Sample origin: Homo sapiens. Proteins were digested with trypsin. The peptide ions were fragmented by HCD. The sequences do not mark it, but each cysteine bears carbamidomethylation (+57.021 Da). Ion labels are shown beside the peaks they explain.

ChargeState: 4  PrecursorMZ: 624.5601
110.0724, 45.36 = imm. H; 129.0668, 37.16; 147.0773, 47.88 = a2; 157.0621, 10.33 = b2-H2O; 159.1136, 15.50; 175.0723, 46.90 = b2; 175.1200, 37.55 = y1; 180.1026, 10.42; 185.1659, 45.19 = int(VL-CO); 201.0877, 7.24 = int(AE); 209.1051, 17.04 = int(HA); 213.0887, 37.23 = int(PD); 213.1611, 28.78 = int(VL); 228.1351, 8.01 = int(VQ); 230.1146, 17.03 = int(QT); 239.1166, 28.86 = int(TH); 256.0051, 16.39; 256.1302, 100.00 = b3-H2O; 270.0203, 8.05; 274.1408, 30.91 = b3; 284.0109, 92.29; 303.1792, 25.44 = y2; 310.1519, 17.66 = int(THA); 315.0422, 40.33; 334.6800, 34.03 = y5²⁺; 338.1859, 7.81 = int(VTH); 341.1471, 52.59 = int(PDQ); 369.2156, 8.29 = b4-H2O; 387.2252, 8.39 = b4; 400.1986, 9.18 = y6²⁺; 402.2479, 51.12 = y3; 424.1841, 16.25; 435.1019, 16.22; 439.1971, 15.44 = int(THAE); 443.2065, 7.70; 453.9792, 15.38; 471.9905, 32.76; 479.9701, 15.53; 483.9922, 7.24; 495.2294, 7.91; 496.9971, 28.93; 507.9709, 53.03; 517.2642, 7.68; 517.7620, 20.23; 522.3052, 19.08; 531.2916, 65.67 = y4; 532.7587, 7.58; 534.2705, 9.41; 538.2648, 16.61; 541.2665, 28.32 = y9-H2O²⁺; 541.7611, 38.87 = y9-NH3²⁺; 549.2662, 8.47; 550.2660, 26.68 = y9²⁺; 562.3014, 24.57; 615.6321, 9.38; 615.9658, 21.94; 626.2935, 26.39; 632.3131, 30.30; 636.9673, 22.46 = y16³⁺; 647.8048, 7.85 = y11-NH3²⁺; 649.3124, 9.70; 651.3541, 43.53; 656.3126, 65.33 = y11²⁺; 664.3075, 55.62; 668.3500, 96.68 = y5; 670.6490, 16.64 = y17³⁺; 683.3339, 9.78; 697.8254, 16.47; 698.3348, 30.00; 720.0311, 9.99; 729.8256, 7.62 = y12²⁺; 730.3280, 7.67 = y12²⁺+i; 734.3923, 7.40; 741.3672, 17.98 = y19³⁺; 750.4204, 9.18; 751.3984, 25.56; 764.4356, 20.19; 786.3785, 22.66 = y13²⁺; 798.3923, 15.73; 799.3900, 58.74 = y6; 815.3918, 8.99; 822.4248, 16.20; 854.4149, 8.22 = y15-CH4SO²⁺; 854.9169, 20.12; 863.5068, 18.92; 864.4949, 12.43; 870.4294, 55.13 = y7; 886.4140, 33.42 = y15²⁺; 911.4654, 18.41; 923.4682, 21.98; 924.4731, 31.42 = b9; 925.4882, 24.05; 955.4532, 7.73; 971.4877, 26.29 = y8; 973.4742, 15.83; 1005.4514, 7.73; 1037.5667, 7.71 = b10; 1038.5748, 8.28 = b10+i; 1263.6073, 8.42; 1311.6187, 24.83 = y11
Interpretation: SSVLVTHAELM(ox)PDQTAMHEVQR 99%
Calculated mass: 2494.1944 Da
Precursor mass error: +6.7 ppm
Bonds covered: 18 of 21
Source protein: DmX-like protein 2 (DMXL2, Q8TDJ6)
Residues: 325-346
Neutral mass: 2494.211 Da
Residues whose order the peaks leave open: A8-E9, P12-D13